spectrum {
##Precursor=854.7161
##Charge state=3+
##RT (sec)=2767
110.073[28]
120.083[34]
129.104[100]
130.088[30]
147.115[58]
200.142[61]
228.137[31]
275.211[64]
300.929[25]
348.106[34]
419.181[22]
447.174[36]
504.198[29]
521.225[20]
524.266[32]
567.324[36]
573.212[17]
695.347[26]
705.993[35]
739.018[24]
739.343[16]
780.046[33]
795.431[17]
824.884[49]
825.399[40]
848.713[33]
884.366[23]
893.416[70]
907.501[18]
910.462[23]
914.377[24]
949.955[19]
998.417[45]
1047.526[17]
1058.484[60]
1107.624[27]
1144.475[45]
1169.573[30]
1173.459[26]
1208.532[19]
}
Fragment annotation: 110.073 (imm. H) | 120.083 (imm. F) | 129.104 (y1-H2O) | 130.088 (y1-NH3) | 147.115 (y1) | 200.142 (int(LN-CO)) | 228.137 (int(LN)) | 275.211 (y2) | 348.106 (b3) | 419.181 (a4) | 447.174 (b4) | 504.198 (b5) | 524.266 (y8++) | 567.324 (y4) | 695.347 (y11++) | 739.018 (y19+++) | 795.431 (y6) | 824.884 (y14++) | 848.713 (precursor-H2O+++) | 884.366 (b16++) | 893.416 (y15++) | 910.462 (y7) | 914.377 (b8) | 949.955 (y16++) | 998.417 (b18++) | 1047.526 (y8) | 1058.484 (y18++) | 1144.475 (b20++) | 1173.459 (b11) | 1208.532 (b21++)
Top candidate: C(pyrocam)GFVGC(cam)IHGSDLNDHDLDYEKK (70%)

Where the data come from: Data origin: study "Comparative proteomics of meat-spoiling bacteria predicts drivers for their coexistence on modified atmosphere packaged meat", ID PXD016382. Digestion enzyme: trypsin. Acquisition details: instrument Q Exactive HF-X, fragmentation HCD.